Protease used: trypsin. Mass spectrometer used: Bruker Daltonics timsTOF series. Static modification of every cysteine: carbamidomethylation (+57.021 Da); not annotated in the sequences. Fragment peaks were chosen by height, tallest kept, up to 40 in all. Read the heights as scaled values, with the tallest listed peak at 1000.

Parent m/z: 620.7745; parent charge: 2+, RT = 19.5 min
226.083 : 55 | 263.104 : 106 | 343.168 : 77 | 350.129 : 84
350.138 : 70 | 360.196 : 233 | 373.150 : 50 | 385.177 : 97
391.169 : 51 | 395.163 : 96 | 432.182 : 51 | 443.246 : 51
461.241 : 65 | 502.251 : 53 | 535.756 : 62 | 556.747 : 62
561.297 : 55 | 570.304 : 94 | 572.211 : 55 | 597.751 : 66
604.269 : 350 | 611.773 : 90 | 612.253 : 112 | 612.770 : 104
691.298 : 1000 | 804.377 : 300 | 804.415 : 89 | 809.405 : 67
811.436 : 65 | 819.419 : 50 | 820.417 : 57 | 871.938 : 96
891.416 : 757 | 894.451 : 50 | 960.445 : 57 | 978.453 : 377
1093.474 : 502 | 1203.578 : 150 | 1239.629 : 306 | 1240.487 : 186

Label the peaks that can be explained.
360.196 y3 +GQR; 604.269 y5 +ED; 691.298 y6 +S; 804.377 y7 +L; 891.416 y8 +S; 978.453 y9 +S; 1093.474 y10 +N(deam); 263.104 b2 +FN(deam); 350.138 b3 +S; 343.168 y3-NH3; 960.445 y9-H2O; 611.773 precursor-H2O++; 612.253 precursor-NH3++

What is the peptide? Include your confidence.
1) FN(deam)SSLSEDGQR: 99%

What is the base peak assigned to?
The ion y6 gives the peak at m/z 691.298; it corresponds to the last 6 residues (SEDGQR), charge 1+.